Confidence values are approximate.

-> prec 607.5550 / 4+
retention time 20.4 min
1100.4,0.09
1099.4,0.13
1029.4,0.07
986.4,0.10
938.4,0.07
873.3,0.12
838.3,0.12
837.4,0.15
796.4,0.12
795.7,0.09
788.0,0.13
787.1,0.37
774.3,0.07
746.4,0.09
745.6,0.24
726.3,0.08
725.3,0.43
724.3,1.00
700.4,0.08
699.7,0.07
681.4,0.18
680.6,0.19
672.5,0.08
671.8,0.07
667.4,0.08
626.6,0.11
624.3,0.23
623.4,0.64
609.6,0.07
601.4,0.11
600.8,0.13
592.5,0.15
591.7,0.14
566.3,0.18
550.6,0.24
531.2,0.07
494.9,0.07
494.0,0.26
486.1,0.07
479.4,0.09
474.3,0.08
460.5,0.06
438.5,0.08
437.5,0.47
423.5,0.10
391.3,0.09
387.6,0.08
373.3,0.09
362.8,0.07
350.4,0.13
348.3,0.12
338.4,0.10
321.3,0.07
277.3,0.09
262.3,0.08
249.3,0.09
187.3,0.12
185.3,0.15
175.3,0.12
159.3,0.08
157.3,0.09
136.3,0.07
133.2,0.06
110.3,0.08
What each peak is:
175.3 → y1 +R
338.4 → y2 +Y
566.3 → y4 +EV
623.4 → y5 +G
724.3 → y6 +T
362.8 → y6(2+)
837.4 → y7 +I
938.4 → y8 +T
350.4 → b3 +VLH
479.4 → b4 +E
873.3 → b8
986.4 → b9 +I
494.0 → b9(2+)
550.6 → b10(2+) +I
600.8 → b11(2+) +T
745.6 → b13(2+) +C(+57.02)E
531.2 → b14(3+) +T
321.3 → y2-NH3
671.8 → b12-H2O(2+)
787.1 → b14-H2O(2+)
437.5 → b8(2+) or y3
110.3 → H immonium
136.3 → Y immonium
624.3 → y5+i
725.3 → y6+i
Suggested sequence: VLHEAEGHIITC(+57.02)ETITGEVYR, confident, 99%
PTMs: carbamidomethylation on C12
Formula: C105H167N29O35S
Theoretical neutral mass: 2426.1900 Da
Mass error: +0.4 ppm
Cleavages seen: 13 of 20
Taxon: Drosophila melanogaster
Measured neutral mass: 2426.191 Da
Residues whose order the peaks leave open: V1-H3, A5-H8, C12-E13, E18-V19

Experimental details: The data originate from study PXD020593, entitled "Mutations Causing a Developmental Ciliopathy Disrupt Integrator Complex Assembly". Organisms in this study: Drosophila melanogaster and Homo sapiens. Experimental condition: strain: S2. The digest was prepared with trypsin. The experiment used Orbitrap Fusion as its mass spectrometer. Fragment m/z values are accurate only to about 0.5.